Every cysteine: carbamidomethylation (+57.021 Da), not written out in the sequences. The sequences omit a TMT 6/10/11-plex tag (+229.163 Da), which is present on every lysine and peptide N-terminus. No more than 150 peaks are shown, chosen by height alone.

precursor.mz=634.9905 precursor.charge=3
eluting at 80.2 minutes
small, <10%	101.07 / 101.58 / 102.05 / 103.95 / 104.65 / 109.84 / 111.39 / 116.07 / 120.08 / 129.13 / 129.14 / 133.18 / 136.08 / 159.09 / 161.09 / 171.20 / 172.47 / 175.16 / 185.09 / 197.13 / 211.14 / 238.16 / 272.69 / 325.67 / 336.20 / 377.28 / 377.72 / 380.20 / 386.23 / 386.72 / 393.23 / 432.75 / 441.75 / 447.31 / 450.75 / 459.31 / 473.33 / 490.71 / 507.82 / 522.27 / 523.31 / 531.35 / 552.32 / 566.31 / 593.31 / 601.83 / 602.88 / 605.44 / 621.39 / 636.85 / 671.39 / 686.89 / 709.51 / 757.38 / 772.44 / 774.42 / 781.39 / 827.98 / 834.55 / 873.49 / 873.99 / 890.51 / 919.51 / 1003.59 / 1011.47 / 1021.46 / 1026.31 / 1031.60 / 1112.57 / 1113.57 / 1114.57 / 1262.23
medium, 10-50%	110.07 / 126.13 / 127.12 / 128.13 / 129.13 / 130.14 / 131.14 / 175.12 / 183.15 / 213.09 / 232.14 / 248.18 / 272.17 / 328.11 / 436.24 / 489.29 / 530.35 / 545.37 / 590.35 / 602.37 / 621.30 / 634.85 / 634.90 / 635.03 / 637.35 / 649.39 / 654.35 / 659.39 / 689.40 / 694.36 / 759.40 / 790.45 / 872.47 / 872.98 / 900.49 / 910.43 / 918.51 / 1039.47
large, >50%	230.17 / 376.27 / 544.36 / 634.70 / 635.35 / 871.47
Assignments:
y1: 376.27
y2: 523.31
y3: 654.35
y5++: 432.75
b1: 393.23
b2: 522.27
b3: 593.31
b4: 694.36
b5: 781.39
b6: 910.43
b7: 1039.47
y2-CH4SO: 459.31
y3-CH4SO: 590.35
b7-H2O: 1021.46
imm(E): 102.05
imm(Y): 136.08
intact tag: 230.17
tag reporter: 126.13
tag reporter: 127.12
tag reporter: 128.13
tag reporter: 129.13
tag reporter: 129.13
tag reporter: 129.14
tag reporter: 130.14
tag reporter: 131.14
y1 iso1: 377.28
Candidate: YEATSEEPIMM(ox)K
Conf.: fairly high, 95%
Modified residues: oxidation on M11
Chemical formula: C77[13C]8H137N15[15N]2O27S2
Calculated mass: 1901.9520 Da
Share of listed intensity explained: 32%
Bond coverage: 10 of 11
Source protein: N-acetyltaurine hydrolase (PTER, A0ABI7YS32)
Residues: 59-70
Organism: Felis catus
Neutral mass: 1901.950 Da
Further peaks fit a co-eluting peptide: ATSISTQLPDDPAK/3 at m/z 634.69, with y2 447.31, b3 489.29, y3 544.36, b4 602.37, y4 659.39, b5 689.40, y5 774.42, b6 790.45, y6 871.47, b7 918.51

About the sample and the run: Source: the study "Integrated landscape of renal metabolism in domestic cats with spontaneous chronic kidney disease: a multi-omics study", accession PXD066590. The material is from Felis catus. Experimental condition: material: kidney cortex. Protease: trypsin. Instrument for these spectra: Orbitrap Fusion Lumos.